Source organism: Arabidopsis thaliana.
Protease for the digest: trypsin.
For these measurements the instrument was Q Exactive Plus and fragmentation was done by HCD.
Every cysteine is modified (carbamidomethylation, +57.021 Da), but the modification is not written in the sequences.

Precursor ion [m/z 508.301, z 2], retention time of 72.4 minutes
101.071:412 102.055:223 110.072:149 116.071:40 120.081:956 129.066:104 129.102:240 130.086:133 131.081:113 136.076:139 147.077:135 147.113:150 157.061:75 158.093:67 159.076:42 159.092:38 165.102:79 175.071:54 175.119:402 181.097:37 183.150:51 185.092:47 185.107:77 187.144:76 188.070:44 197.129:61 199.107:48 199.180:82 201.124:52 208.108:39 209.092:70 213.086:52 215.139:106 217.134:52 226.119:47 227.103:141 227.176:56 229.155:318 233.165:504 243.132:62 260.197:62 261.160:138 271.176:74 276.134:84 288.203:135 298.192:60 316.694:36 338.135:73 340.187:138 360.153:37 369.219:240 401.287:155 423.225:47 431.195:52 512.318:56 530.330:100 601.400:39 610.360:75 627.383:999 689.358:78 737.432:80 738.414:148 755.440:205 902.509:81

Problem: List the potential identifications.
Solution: LFQPEILR, 99%

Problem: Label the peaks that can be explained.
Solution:
y1	175.12
y2	288.20
y3	401.29
y4	530.33
y5	627.38
y6	755.44
y7	902.51
b2	261.16
y1-NH3	158.09
y2-NH3	271.18
y4-H2O	512.32
y5-NH3	610.36
y6-H2O	737.43
y6-NH3	738.41
y6-H2O 2+	369.22
a2	233.17
int. PE-CO	199.11
int. IL-CO	199.18
int. PE-H2O	209.09
int. EI-CO	215.14
int. QP	226.12
int. PE	227.10
int. IL	227.18
int. EI	243.13
int. FQ	276.13
int. PEI	340.19
Q immonium	101.07
E immonium	102.06
F immonium	120.08